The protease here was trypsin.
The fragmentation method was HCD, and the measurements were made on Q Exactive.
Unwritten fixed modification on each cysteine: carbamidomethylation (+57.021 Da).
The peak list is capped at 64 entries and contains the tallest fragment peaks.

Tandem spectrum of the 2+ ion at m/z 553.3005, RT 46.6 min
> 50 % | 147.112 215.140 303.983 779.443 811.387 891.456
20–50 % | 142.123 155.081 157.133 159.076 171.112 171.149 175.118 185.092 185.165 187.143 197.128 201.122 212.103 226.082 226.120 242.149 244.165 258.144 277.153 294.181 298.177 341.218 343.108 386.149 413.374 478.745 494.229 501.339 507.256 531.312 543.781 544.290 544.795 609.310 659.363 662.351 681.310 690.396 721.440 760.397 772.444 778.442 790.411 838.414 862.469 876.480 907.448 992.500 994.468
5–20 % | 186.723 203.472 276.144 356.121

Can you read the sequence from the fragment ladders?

Converting the precursor at m/z 553.3005 (2+) to neutral mass gives 1104.586 Da.

y fragments, read from the C-terminus, starting with one water and one proton (19.018):
y1 147.112: +128.094 = K
y ion 531.312: +384.200 = a gap of unknown composition
y ion 659.363: +128.051 = Q
y ion 790.411: +131.048 = M
y ion 891.456: +101.045 = T
y ion 992.500: +101.044 = T
From: last y ion; to: whole peptide (MH+); difference: 113.09 = L/I

Sequence with mass gaps: LTTMQ<384.200>K. Leu and Ile weigh the same, so both are written L.

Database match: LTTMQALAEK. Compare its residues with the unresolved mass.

Gap 384.200 -> ALAE (384.201)
Peptide mass: 1104.585 Da (calculated).

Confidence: 0.99
Fragment assignments:
147.112 → y1
531.312 → y5
659.363 → y6
790.411 → y7
891.456 → y8
992.500 → y9
215.140 → b2
258.144 → y2-H2O
197.128 → b2-H2O
298.177 → b3-H2O
187.143 → a2
544.290 → prec-H2O^2
544.795 → prec-H2O^2 isotope